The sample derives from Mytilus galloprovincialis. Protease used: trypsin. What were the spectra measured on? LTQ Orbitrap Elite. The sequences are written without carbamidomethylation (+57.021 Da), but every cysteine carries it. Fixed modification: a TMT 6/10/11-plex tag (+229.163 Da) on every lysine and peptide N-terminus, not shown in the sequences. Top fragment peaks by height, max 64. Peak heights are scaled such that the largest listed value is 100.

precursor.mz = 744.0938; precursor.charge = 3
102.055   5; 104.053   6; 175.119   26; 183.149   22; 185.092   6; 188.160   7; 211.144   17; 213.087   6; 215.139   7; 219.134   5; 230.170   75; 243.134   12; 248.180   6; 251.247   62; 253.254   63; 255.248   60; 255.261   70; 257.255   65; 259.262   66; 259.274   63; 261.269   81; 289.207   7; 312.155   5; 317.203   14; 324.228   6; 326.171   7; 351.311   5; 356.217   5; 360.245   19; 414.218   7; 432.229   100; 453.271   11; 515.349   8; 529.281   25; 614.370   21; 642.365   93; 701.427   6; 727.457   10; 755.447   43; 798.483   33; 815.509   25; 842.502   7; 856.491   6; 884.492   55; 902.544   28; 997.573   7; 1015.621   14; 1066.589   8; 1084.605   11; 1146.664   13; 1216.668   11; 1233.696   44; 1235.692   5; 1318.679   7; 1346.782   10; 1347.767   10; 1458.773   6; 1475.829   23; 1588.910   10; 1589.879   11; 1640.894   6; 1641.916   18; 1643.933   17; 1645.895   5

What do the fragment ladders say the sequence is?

At charge 3+, a precursor m/z of 744.0938 gives a neutral mass of 2229.260 Da.

From a start of water plus a proton (19.018), the y ions read from the C-terminal end:
y1 175.119: +156.101 = R
y ion 815.509: +640.390 = a gap that this step does not resolve
y ion 902.544: +87.035 = S
y ion 1015.621: +113.077 = L/I
y ion 1146.664: +131.043 = M
y ion 1233.696: +87.032 = S
y ion 1346.782: +113.086 = L/I
y ion 1475.829: +129.047 = E
y ion 1588.910: +113.081 = L/I
The whole peptide (MH+) lies 641.36 above the last y ion, matching a gap that this step does not resolve

b ions: N-terminus first, starting mass one proton (1.007):
b1 317.203: +316.196 = S with the terminal +229.16
b2 432.229: +115.026 = D
b3 529.281: +97.052 = P
b4 642.365: +113.084 = L/I
b5 755.447: +113.082 = L/I
b6 884.492: +129.045 = E
b7 997.573: +113.081 = L/I
b8 1084.605: +87.032 = S

Partial sequence: SDPLLELSMLS{640.390}R. Any L could be I.

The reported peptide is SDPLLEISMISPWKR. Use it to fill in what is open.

Gap 640.390 -> PWK[TMT6plex] (640.390)
Whole peptide: calculated 2229.260 Da, measured 2229.260.

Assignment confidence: 0.99
Marked peaks:
102.06  Imm-E
104.05  Imm-M
175.12  y(1)
183.15  internal PL-CO
185.09  internal SP
211.14  internal PL
213.09  internal DP
215.14  internal LE-CO
230.17  whole tag
243.13  internal LE
289.21  a(1)
317.20  b(1)
324.23  internal PLL
326.17  internal DPL
356.22  internal LLE
414.22  b(2)-H2O
432.23  b(2)
453.27  internal PLLE
515.35  y(2)-NH3
529.28  b(3)
614.37  a(4)
642.37  b(4)
701.43  y(3)-NH3
727.46  a(5)
755.45  b(5)
798.48  y(4)-NH3
815.51  y(4)
842.50  y(12)-H2O++
856.49  a(6)
884.49  b(6)
902.54  y(5)
997.57  b(7)
1015.62  y(6)
1066.59  b(8)-H2O
1084.61  b(8)
1146.66  y(7)
1216.67  y(8)-NH3
1233.70  y(8)
1346.78  y(9)
1475.83  y(10)
1588.91  y(11)